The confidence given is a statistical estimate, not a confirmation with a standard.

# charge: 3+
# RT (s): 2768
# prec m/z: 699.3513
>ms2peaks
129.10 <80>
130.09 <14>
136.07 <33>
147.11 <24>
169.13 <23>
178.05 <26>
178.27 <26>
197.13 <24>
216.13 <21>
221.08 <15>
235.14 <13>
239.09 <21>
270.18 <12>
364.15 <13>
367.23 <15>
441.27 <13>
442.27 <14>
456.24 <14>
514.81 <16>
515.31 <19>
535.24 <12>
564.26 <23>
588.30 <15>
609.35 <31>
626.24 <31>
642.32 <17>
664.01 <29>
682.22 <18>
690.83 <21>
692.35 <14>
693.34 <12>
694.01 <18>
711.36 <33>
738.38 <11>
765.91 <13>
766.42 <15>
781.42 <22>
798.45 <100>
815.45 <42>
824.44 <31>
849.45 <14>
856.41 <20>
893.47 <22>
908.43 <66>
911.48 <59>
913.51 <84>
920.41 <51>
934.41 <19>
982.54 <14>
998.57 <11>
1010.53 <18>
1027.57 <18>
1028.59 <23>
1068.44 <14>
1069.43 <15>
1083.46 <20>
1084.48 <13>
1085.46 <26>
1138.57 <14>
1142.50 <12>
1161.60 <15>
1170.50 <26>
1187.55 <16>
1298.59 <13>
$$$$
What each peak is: no ion series assigned
Proposed peptide: unknown
Neutral mass: 2095.032 Da

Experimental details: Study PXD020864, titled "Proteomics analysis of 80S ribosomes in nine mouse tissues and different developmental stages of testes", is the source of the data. The sample is from Mus musculus. The study profiles the protein composition of 80S monosomes purified from nine adult mouse tissues to look for tissue-specific ribosome heterogeneity. It also profiles testes at 1, 2, 3 and 4 weeks after birth to follow ribosome composition during testis development. Sample conditions: material: kidney; time: adult; extract: 80S ribosome (monosome) proteins. The digesting enzyme was trypsin. Instrument: Orbitrap Fusion Lumos, HCD.